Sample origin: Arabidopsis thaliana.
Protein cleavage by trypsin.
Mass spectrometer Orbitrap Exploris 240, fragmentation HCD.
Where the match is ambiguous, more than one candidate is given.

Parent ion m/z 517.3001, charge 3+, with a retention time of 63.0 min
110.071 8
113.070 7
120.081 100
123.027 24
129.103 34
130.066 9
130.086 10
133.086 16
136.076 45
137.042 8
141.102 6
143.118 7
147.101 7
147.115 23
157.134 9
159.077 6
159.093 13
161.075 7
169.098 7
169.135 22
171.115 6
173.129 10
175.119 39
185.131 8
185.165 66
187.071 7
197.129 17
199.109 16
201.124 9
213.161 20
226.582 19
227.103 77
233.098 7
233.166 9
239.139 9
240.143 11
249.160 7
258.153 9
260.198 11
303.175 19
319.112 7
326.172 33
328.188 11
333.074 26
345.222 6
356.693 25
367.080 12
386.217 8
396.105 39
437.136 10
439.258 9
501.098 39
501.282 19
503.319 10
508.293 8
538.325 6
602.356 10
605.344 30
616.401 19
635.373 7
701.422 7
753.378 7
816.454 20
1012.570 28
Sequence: LVPEVPVDVNEVLK (0.99)
Elemental formula: C71H120N16O22
Calculated mass: 1548.8763 Da
Explained intensity: 22%
Bond coverage: 9 of 13
Neutral mass: 1548.878 Da
Order not shown by the fragments: L1-V2, P3-E4, N10-V12
Ions assigned: y1 at 147.12, y2 at 260.20, y5 at 602.36, y6 at 701.42, y7 at 816.45, y9 at 1012.57, b2 at 213.16, b4 at 439.26, b5 at 538.33, b6 at 635.37, y1-H2O at 129.10, y1-NH3 at 130.09, a2 at 185.17